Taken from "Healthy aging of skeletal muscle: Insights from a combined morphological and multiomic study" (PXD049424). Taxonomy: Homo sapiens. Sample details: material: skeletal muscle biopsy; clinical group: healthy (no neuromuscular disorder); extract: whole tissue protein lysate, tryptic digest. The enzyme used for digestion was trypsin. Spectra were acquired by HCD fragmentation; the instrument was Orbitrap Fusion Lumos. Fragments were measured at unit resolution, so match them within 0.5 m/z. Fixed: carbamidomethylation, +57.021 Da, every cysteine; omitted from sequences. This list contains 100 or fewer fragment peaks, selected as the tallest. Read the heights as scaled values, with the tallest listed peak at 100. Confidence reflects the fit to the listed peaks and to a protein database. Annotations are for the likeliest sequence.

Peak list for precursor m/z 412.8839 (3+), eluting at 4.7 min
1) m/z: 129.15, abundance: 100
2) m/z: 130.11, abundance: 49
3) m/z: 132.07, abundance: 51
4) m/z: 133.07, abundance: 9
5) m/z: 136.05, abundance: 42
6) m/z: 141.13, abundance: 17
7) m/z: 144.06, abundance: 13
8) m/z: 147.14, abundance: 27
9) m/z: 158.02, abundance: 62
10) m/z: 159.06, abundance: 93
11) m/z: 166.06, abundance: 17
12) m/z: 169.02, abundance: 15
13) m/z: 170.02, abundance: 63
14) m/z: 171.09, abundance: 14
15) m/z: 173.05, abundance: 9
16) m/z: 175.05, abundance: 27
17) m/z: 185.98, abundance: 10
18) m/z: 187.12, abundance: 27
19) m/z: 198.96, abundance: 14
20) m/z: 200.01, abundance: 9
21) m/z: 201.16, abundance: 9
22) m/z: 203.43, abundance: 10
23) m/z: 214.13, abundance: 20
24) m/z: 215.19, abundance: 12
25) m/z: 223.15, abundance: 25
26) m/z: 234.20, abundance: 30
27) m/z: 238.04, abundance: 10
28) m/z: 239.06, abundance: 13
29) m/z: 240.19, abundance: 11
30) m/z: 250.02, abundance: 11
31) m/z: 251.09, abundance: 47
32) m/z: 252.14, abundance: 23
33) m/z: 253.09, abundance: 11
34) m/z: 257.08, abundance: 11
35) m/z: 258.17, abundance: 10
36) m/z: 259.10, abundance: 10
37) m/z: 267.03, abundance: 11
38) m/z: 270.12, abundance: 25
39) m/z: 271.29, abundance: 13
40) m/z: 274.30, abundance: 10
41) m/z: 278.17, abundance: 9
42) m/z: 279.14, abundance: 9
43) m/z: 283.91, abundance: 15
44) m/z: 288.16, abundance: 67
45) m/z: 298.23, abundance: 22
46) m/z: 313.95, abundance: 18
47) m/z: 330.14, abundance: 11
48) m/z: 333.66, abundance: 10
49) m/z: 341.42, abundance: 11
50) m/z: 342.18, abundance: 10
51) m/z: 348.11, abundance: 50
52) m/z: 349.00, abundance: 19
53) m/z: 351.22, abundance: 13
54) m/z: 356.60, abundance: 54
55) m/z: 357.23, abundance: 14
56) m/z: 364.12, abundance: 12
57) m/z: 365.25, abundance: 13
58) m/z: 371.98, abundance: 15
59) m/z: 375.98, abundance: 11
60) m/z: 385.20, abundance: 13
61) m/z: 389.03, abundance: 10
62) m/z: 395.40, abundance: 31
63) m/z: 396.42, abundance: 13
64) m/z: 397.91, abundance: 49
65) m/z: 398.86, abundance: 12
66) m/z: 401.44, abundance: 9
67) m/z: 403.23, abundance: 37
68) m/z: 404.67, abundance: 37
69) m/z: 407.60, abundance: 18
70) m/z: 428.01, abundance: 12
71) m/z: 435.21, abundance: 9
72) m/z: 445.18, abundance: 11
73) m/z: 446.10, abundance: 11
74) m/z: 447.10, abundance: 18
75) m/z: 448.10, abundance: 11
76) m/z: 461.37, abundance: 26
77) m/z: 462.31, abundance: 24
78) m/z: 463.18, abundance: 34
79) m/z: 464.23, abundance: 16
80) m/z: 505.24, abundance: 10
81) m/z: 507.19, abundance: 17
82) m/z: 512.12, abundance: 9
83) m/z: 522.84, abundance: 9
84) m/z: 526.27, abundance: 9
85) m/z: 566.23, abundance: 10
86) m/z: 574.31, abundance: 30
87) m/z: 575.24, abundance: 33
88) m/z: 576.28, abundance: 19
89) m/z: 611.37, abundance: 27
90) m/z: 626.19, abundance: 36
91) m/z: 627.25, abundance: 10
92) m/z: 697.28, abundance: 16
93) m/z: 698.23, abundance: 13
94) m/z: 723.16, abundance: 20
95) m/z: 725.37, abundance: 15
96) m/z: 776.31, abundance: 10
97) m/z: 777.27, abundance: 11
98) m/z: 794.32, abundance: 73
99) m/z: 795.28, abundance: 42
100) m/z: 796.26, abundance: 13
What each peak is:
147.14 → y1 +K
234.20 → y2 +S
348.11 → y4 +GG
463.18 → y5 +D
626.19 → y6 +Y
697.28 → y7 +A
794.32 → y8 +P
397.91 → y8(2+)
158.02 → b2(2+) +WK
611.37 → b5 +KPA
129.15 → y1-H2O
330.14 → y4-H2O
445.18 → b7(2+) or y5-H2O
136.05 → imm(Y)
159.06 → imm(W)
627.25 → y6 M+1
795.28 → y8 M+1
Proposed peptide: WKKPAYDGGSK
Certainty: near certain
Mods: none; Molecular formula: C57H85N15O16; Calculated mass: 1235.6299 Da; Precursor mass error: -0.0 ppm; Backbone bonds with an ion: 8 of 10; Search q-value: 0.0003; Source protein: Titin (TTN, Q8WZ42); Protein positions: 25550-25560; Protein's organism: Homo sapiens; Neutral mass: 1235.630 Da; Order taken from the database: W1-K2